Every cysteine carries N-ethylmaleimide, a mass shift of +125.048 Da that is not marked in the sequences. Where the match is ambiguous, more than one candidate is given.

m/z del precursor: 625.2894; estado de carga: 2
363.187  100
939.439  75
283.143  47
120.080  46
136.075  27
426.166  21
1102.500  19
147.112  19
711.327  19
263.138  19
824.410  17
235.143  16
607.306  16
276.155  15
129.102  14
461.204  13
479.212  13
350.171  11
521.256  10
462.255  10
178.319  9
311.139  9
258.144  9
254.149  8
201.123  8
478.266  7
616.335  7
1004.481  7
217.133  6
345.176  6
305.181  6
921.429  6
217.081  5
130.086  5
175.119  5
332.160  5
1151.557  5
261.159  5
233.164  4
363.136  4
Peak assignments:
F immonium	120.080
y1-H2O	129.102
y1-NH3	130.086
Y immonium	136.075
y1	147.112
internal SE	217.081
a2	283.143
y3	305.181
b2	311.139
b3	426.166
y5	521.256
y6	711.327
y7	824.410
y8-H2O	921.429
y8	939.439
y9	1102.500
Peptide call: FYDLW[Trp->Kynurenin]SEGTK, probability 90%
Modifications: oxidation to kynurenine on W5; Formula: C58H80N12O19; Calculated mass: 1248.5663 Da; Precursor mass error: -1.6 ppm; Intensity explained: 53%; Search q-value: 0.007; Neutral mass: 1248.564 Da; Stretches of unproven order: S6-E7, G8-T9

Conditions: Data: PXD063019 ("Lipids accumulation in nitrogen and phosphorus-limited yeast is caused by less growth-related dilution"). The study's record names Yarrowia lipolytica and Rhodotorula toruloides. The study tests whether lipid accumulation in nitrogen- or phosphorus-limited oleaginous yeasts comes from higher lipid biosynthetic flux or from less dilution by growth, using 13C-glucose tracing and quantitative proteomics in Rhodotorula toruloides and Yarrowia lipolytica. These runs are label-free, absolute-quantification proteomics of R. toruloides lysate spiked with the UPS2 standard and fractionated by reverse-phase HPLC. Experimental condition: strain: IFO0880; material: cells; method: label-free data-dependent acquisition, Orbitrap Fusion Lumos. Protein digestion was performed with trypsin. Dissociation method: HCD.